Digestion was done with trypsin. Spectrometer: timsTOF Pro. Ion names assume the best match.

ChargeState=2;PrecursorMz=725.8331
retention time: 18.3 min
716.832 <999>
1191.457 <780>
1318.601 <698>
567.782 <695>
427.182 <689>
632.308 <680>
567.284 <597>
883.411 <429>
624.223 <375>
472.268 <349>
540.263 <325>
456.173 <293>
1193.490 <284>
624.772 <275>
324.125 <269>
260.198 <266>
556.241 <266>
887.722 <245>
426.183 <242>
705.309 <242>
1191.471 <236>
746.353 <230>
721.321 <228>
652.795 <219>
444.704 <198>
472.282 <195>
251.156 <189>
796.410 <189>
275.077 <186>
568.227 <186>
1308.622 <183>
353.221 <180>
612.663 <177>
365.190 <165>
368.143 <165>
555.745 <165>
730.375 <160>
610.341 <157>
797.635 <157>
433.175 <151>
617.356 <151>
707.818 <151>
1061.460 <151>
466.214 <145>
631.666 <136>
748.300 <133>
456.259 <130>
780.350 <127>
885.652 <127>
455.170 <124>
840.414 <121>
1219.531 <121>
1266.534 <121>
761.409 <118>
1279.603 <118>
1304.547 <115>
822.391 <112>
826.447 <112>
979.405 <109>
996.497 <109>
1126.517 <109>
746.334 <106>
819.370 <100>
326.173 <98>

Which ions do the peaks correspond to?
260.20 [y(2)], 326.17 [int. PDL], 455.17 [b(4)], 472.28 [y(4)], 567.28 [y(9)^2], 567.78 [y(9)^2 13C], 632.31 [y(5)], 705.31 [b(6)], 716.83 [precursor-H2O^2], 746.35 [y(6)], 819.37 [b(7)], 883.41 [y(7)], 979.41 [b(8)], 996.50 [y(8)], 1191.47 [b(10)], 1304.55 [b(11)]

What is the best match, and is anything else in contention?
MGEHLHNC(+57.02)PDLK - 99%

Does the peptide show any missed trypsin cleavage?
Missed cleavages: none.

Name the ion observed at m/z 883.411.
m/z 883.411 is labelled y(7), which refers to the last 7 residues (HNCPDLK), charge 1+.

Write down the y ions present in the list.
y2, y4, y5, y6, y7, y8 and y9.

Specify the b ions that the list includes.
b4, b6, b7, b8, b10 and b11.